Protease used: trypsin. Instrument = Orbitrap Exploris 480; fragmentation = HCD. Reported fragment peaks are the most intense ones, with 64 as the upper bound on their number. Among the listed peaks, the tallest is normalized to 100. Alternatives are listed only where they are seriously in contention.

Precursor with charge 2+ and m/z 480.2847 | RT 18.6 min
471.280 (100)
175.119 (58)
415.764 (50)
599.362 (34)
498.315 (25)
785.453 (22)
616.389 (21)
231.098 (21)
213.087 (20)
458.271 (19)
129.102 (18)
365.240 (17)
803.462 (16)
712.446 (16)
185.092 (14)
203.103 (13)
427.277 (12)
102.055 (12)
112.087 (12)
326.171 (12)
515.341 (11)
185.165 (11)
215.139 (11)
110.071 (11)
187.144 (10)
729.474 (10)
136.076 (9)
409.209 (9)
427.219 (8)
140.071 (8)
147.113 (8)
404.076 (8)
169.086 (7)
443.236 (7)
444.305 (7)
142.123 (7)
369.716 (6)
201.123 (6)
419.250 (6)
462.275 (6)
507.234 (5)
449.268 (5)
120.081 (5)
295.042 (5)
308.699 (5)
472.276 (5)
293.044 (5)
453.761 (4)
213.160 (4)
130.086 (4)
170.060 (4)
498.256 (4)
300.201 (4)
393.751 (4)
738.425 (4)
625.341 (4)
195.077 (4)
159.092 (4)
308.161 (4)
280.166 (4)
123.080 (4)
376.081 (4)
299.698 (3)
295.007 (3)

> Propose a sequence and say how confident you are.
ETLTALRR
Reliability: confident
Alternatives: none in contention

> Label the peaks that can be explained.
[(471.280, "precursor-H2O^2+"), (175.119, "y1"), (415.764, "y7^2+"), (599.362, "y5-NH3"), (498.315, "y4-NH3"), (785.453, "b7"), (616.389, "y5"), (231.098, "b2"), (213.087, "b2-H2O"), (365.240, "y6^2+"), (712.446, "y6-NH3"), (203.103, "a2"), (427.277, "y3-NH3"), (102.055, "a1"), (112.087, "immonium R-NH3"), (326.171, "b3-H2O"), (515.341, "y4"), (215.139, "TL internal"), (187.144, "TL-CO internal"), (729.474, "y6"), (427.219, "b4-H2O"), (444.305, "y3"), (308.699, "y5^2+"), (498.256, "b5-H2O")]

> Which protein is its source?
Hydrolase (ScoT_52470, A0AA37C212, Streptomyces albidoflavus), residues 187 to 194 (other genes whose proteins hold it: 1).

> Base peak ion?
The identity of the m/z 471.280 peak is precursor-H2O^2+: the whole peptide after loss of water.